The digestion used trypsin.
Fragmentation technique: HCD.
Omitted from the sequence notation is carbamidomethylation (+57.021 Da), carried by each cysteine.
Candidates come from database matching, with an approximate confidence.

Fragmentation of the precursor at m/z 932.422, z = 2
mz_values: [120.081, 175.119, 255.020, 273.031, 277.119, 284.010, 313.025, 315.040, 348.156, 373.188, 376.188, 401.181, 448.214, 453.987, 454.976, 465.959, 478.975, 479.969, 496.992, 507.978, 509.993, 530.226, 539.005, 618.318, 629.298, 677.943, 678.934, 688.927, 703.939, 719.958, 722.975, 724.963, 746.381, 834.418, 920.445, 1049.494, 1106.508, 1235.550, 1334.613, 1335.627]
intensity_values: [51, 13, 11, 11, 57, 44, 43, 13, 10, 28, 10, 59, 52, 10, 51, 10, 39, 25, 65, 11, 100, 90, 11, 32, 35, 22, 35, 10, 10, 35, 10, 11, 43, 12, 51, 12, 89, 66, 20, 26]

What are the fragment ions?
mz,ion
120.081,Imm-F
175.119,y1
277.119,int FE
348.156,int AFE
373.188,a4
376.188,int FEV
401.181,b4
448.214,y4
530.226,b5
618.318,y6
629.298,b6
746.381,y8
920.445,y10
1049.494,y11
1106.508,y12
1235.550,y13
1334.613,y14
1335.627,y14 iso1

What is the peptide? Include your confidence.
[Gln->pyro-Glu]-QAAFEVEGESSGAGLSADR (0.99)

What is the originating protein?
Engulfment and cell motility protein 3 (ELMO3, Q96BJ8), residues 317 to 335.

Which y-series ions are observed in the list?
y1, y4, y6, y8, y10, y11, y12, y13 and y14.